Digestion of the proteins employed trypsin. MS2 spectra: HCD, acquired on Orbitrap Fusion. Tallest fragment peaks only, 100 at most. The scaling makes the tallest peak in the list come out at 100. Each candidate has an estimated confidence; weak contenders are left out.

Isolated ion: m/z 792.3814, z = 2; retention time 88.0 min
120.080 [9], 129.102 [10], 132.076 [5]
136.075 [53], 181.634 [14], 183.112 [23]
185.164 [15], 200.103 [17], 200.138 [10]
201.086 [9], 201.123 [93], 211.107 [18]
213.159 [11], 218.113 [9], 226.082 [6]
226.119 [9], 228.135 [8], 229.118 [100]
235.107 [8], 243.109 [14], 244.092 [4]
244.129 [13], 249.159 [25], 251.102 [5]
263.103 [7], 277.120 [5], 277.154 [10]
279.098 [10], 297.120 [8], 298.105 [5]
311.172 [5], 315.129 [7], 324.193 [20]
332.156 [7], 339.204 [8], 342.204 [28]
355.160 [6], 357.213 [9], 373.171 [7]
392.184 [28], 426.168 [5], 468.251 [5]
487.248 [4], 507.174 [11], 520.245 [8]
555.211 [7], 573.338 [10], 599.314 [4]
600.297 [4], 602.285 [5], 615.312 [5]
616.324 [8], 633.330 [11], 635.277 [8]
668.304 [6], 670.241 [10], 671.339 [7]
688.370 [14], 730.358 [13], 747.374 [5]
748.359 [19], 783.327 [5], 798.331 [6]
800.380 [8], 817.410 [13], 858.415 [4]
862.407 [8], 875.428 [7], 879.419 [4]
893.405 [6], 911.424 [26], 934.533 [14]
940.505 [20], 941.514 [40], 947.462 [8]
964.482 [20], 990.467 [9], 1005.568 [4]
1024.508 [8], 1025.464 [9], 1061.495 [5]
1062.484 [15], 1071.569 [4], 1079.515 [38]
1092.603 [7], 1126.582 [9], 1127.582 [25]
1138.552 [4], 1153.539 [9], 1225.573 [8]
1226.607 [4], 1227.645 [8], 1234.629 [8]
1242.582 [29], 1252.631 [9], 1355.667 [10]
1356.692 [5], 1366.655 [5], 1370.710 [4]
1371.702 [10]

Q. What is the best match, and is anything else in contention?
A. EVLYDFEDKINQA
Est. probability: 99%

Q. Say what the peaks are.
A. imm(F) (120.080), imm(Y) (136.075), internal VL-CO (185.164), y2-H2O (200.103), y2-NH3 (201.086), a2 (201.123), b2-H2O (211.107), internal VL (213.159), y2 (218.113), internal IN (228.135), b2 (229.118), internal DF-CO (235.107), internal NQ (243.109), internal DK (244.129), internal LY-CO (249.159), internal YD-CO (251.102), internal DF (263.103), internal FE (277.120), internal LY (277.154), internal YD (279.098), y3-NH3 (315.129), b3-H2O (324.193), y3 (332.156), b3 (342.204), internal DKI (357.213), internal EDK (373.171), internal LYD (392.184), internal YDF (426.168), b4-H2O (487.248), internal DFED (507.174), internal FEDK (520.245), internal YDFE (555.211), y5 (573.338), b5-H2O (602.285), y6-NH3 (671.339), y6 (688.370), y7-NH3 (800.380), y7 (817.410), y8-NH3 (947.462), y8 (964.482), y9-H2O (1061.495), y9-NH3 (1062.484), y9 (1079.515), b10-H2O (1234.629), y10 (1242.582), b10 (1252.631), y11 (1355.667), b11 (1366.655)

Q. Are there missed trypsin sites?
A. Yes; the enzyme missed 1, after K9.